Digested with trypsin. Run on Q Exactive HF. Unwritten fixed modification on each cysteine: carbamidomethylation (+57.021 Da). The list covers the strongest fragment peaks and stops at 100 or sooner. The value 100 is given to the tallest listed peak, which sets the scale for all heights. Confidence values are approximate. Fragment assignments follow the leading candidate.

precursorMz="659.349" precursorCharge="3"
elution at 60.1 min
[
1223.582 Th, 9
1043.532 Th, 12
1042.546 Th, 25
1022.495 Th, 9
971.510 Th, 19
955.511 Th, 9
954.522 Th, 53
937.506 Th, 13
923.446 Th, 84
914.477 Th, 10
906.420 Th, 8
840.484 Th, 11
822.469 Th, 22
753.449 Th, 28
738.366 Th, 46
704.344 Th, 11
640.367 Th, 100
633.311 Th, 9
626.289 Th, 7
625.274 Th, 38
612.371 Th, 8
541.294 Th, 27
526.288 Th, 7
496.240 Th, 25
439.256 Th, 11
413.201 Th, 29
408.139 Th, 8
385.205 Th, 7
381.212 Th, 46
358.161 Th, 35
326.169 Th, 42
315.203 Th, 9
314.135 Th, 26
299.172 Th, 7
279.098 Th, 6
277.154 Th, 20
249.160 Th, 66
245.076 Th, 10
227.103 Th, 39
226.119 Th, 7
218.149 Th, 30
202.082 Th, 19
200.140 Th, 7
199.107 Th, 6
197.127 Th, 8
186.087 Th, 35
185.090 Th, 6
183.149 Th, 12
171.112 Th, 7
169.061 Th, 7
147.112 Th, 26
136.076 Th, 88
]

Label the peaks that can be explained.
136.08 immonium Y | 147.11 y1 | 185.09 int. SP | 186.09 int. GQ | 199.11 int. PE-CO | 200.14 y2-H2O | 202.08 int. SN | 218.15 y2 | 227.10 int. PE | 245.08 int. ED | 279.10 int. DY | 299.17 int. GQI | 314.14 int. SPE | 315.20 b3 | 326.17 int. PEV | 358.16 int. IED | 381.21 y3 | 408.14 int. EDY | 413.20 int. VSPE | 439.26 int. PEVL | 496.24 y4 | 526.29 int. PEVLS | 541.29 b5 | 612.37 a6 | 625.27 y5 | 640.37 b6 | 738.37 y6 | 753.45 b7 | 822.47 b8-H2O | 840.48 b8 | 906.42 y8-NH3 | 923.45 y8 | 937.51 b9-NH3 | 954.52 b9 | 1223.58 y11

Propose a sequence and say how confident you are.
KVSPEVLSNVGQIEDYAK
Match confidence: near certain

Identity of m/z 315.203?
Peak at m/z 315.203, assigned b3: the first 3 residues (KVS), charge 1+.

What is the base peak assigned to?
The signal at m/z 640.367 is annotated b6: the first 6 residues (KVSPEV), charge 1+.